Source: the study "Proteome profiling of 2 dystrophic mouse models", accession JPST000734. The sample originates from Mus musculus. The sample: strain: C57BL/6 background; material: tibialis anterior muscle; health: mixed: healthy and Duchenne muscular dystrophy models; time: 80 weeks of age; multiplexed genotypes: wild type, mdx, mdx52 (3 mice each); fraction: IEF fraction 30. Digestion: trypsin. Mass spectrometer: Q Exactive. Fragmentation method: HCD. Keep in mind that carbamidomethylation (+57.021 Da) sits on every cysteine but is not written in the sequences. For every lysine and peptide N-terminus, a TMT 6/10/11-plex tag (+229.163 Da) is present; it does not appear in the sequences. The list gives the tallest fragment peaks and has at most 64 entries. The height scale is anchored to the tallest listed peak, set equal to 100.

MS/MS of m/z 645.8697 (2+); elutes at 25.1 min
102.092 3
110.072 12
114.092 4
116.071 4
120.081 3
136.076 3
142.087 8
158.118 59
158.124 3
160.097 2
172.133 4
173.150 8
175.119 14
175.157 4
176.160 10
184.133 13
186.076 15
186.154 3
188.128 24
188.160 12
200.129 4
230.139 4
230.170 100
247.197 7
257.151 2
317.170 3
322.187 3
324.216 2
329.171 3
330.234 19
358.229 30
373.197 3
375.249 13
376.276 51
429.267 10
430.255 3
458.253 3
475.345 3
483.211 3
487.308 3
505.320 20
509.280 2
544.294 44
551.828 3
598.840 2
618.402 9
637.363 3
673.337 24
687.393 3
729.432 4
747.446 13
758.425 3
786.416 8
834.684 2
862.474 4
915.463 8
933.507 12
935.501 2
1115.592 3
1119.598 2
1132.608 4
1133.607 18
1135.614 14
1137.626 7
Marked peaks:
230.170 whole tag
376.276 y1
544.294 b3
358.229 b1
673.337 b4
505.320 y2
330.234 a1
747.446 y4
933.507 y6
429.267 b2
618.402 y3
786.416 b5
915.463 b6
862.474 y5
729.432 y4-H2O
637.363 p-NH3^2
758.425 a5
487.308 y2-H2O
458.253 y6-H2O^2
Ranked matches:
1) QADEIEK | 99%
Chemical formula: C50[13C]8H97N11[15N]2O19
Theoretical neutral mass: 1289.7233 Da
Explained intensity: 53%
Bond coverage: 6 of 6
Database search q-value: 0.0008
Species: Mus musculus
Measured neutral mass: 1289.725 Da